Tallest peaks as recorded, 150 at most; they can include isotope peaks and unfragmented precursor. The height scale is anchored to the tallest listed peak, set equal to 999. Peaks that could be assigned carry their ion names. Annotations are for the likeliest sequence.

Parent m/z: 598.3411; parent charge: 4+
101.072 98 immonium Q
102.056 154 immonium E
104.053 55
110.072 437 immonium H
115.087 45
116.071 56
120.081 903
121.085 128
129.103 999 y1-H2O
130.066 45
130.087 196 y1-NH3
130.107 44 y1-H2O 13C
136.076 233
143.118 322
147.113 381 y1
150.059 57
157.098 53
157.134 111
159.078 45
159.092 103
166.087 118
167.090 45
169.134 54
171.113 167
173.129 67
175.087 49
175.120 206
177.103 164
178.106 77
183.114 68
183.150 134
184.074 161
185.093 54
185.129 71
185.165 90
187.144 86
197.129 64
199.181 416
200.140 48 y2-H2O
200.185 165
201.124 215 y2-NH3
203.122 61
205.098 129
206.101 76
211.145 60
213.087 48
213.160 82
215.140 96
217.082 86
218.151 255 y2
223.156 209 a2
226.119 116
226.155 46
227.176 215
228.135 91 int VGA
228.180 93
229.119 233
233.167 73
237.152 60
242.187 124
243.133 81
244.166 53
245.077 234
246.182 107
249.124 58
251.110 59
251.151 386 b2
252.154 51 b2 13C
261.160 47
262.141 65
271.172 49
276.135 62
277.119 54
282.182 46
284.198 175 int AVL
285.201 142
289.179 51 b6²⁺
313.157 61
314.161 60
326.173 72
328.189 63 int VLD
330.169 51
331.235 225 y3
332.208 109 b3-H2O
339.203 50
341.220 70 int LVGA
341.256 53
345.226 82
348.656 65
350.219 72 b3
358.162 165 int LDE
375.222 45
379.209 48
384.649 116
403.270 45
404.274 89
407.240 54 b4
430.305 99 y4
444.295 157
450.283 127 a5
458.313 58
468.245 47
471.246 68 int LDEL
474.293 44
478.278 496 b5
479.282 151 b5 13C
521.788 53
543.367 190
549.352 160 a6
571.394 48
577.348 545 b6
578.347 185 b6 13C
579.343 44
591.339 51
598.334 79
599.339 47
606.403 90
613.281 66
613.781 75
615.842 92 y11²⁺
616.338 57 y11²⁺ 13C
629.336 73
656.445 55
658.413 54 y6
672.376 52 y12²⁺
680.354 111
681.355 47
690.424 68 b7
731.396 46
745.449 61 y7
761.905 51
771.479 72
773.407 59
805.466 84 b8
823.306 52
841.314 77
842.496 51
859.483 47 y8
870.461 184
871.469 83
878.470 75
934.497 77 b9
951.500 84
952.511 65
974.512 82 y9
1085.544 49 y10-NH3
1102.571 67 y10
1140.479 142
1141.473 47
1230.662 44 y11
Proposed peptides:
- HLVGAVLDELLKQDNSDLVLAK | 99%
Modified residues: none
Formula: C106H180N28O34
Calculated mass: 2389.3217 Da
Mass error: +5.7 ppm
Explained intensity: 41%
Cleavages seen: 19 of 21
Organism: Neurospora crassa
Neutral mass: 2389.335 Da
Stretches of unproven order: H1-L2, D17-L18

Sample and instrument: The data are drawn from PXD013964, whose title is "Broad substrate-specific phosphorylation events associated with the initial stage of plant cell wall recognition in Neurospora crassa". Organism of origin: Neurospora crassa. Conditions of this sample: strain: FGSC 2489; genotype: wild type; medium: Vogel's salts, pre-grown on 2% sucrose; treatment: cellobiose; dose: 0.5%; time: 2 minute. Proteins were cut into peptides with trypsin. The spectra were recorded on Q Exactive.